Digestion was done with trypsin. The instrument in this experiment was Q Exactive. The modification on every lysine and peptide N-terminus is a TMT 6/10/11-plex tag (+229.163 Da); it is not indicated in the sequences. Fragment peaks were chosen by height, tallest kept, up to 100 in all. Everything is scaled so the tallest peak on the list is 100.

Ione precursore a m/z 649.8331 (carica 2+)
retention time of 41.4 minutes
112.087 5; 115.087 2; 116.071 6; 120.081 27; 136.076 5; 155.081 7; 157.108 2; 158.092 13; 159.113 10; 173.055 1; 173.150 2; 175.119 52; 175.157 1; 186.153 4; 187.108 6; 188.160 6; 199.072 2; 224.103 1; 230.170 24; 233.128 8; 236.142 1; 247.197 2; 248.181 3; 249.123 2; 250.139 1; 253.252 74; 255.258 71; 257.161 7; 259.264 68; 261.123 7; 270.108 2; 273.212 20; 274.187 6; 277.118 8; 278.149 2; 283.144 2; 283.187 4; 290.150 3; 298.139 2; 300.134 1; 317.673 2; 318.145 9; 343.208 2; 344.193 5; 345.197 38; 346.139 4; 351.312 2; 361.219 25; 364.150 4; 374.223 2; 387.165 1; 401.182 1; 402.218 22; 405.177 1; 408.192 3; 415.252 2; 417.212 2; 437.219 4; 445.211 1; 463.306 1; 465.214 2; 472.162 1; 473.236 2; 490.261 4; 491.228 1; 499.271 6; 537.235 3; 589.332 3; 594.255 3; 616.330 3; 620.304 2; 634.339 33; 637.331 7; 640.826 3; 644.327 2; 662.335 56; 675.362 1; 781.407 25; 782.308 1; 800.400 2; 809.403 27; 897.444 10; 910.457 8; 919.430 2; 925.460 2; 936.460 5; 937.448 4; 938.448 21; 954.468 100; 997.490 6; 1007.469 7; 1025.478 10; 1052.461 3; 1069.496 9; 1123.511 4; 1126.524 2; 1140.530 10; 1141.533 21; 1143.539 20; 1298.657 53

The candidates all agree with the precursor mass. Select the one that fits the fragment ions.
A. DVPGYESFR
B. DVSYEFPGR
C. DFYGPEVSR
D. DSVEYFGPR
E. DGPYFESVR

Option E. Count the b and y ions that match: 3 for A, 3 for B, 8 for C, 3 for D and 15 for E.

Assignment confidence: firm, 99%
Ion assignments:
y8	954.468
b4	662.335
precursor	1298.657
y1	175.119
b1	345.197
a4	634.339
b5	809.403
immonium F	120.081
a5	781.407
y3	361.219
whole tag	230.170
b2	402.218
b6	938.448
y1-NH3	158.092
internal-SV-CO	159.113
y7	897.444
b7	1025.478
internal-GPY	318.145
internal-PY-CO	233.128
a6	910.457
internal-FE	277.118
y5	637.331
internal-PY	261.123
y2-NH3	257.161
internal-GP	155.081
b7-H2O	1007.469
internal-SV	187.108
y2	274.187
b3	499.271
immonium Y	136.076
y3-NH3	344.193
immonium R-NH3	112.087
y8-H2O	936.460
internal-FES-H2O	346.139
y8-NH3	937.448
internal-FES	364.150
y4	490.261
internal-PYFE	537.235
precursor-H2O^2	640.826
internal-PYF	408.192
a2	374.223
y4-NH3	473.236
internal-FE-CO	249.123
y3-H2O	343.208
y5-NH3	620.304
y1-H2O	157.108
y6	800.400
b4-H2O	644.327
internal-GPYF	465.214